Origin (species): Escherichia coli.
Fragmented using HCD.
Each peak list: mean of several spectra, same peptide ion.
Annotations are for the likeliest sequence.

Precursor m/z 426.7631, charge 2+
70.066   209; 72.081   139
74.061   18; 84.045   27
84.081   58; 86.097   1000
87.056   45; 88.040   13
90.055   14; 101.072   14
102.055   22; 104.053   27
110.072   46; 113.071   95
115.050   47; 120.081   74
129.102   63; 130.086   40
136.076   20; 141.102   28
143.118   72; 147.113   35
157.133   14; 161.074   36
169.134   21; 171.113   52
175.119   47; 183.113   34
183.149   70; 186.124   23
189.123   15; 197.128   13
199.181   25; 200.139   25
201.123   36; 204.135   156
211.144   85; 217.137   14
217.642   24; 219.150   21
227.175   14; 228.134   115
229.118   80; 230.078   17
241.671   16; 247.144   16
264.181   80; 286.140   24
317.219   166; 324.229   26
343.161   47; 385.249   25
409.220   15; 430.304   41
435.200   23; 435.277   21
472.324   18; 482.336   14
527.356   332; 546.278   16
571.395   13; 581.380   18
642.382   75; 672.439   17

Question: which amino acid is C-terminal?
Lysine, symbol K.

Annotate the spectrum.
147.11 [y1]; 204.14 [y2]; 317.22 [y3]; 430.30 [y4]; 527.36 [y5]; 264.18 [y5++]; 642.38 [y6]; 211.14 [b2]; 129.10 [y1-H2O]; 130.09 [y1-NH3]; 186.12 [y2-H2O]; 183.15 [a2]; 143.12 [int. LG-CO]; 171.11 [int. LG]; 199.18 [int. LL-CO]; 201.12 [int. ID-CO]; 227.18 [int. LL]; 229.12 [int. ID]; 324.23 [int. PLL]; 70.07 [P immonium]; 84.08 [K-NH3 immonium]; 86.10 [L/I immonium]; 88.04 [D immonium]

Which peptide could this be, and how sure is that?
- PIDPLLGK, almost certain, 99%

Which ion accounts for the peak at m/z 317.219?
The annotation at m/z 317.219 is y3, which stands for the last 3 residues (LGK), charge 1+.

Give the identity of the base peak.
The peak at m/z 86.097 belongs to L/I immonium, i.e. the immonium ion of leucine or isoleucine.

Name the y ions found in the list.
y1, y2, y3, y4, y5 and y6.

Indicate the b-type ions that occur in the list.
b2.